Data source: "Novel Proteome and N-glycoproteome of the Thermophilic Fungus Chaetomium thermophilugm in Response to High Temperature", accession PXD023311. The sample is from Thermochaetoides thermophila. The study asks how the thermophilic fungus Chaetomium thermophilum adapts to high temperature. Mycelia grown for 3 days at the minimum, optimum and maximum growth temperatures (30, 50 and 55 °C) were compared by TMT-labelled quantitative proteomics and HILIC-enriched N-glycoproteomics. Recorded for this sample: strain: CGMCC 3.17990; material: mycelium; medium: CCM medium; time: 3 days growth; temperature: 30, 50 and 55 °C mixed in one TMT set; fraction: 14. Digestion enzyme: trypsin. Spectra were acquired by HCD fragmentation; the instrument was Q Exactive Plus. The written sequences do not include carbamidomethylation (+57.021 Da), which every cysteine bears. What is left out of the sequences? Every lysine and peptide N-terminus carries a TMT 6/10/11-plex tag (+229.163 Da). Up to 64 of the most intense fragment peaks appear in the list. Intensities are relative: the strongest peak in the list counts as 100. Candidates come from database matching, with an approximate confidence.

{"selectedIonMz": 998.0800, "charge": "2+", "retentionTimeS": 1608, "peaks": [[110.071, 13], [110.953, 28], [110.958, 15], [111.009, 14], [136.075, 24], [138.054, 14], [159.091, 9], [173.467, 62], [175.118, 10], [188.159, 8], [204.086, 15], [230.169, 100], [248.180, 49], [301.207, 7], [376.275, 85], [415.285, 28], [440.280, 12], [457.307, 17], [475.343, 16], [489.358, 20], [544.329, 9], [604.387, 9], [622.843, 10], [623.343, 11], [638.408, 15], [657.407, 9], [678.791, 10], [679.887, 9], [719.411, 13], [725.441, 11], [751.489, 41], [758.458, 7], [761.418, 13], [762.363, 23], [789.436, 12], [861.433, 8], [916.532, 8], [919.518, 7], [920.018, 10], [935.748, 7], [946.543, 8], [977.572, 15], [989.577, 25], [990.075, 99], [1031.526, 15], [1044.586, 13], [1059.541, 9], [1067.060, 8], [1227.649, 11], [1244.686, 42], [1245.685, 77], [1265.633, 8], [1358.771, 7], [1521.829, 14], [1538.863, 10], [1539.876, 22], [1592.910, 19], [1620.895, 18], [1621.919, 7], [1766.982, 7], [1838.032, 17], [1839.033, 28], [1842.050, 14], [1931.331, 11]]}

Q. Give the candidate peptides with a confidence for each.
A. {"ARPGIYLEDLYVK": "90%"}

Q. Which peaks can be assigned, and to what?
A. Y immonium 136.075; tag ion 230.169; b1 301.207; y1 376.275; b2-NH3 440.280; b2 457.307; y2 475.343; b9^2 622.843; b9^2 iso1 623.343; y3 638.408; y4 751.489; y11-NH3^2 761.418; precursor-NH3^2 989.577; b9-NH3 1227.649; b9 1244.686; y11-NH3 1521.829; y11 1538.863